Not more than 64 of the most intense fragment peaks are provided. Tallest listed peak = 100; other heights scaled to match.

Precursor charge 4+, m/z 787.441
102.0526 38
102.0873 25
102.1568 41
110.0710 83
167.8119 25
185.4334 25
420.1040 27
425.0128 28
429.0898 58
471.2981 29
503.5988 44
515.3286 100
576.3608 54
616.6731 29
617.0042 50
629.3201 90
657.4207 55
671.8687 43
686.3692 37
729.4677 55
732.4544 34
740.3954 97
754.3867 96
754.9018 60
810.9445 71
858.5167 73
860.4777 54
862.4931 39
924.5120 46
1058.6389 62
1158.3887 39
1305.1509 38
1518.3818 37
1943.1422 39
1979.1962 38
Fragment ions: 515.3286 y5, 729.4677 y7 +TL, 858.5167 y8 +E, 1058.6389 y10 +SL, 732.4544 b4, 629.3201 b9^2+, 754.3867 b11^2+ +LH, 810.9445 b12^2+ +L, 860.4777 b13^2+ +V, 924.5120 b14^2+ +Q, 616.6731 b14^3+, 110.0710 imm(H), 617.0042 b14^3+ iso1
Top candidate: [TMT6plex]-EFLLTGHDDLHLVQIQSLETLGVLAR - 90%
Modified residues: a TMT 6/10/11-plex tag on the N-terminus; Calculated mass: 3145.7338 Da; Explained intensity: 48%; Cleavages seen: 10 of 25; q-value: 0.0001; Observed mass: 3145.735 Da; Order not shown by the fragments: E1-L4, T5-D9, L10-H11, I15-Q16, S17-L18, T20-L21, G22-R26

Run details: The sample was obtained from Rattus norvegicus. Recorded for this sample: strain: INS-1E; material: cell lysate; medium: Krebs-Ringer bicarbonate HEPES buffer; multiplexed conditions: high glucose 16.7 mM and low glucose 2.5 mM at 5, 30 and 60 min. The proteins had been digested by trypsin. Instrument used: LTQ Orbitrap Elite.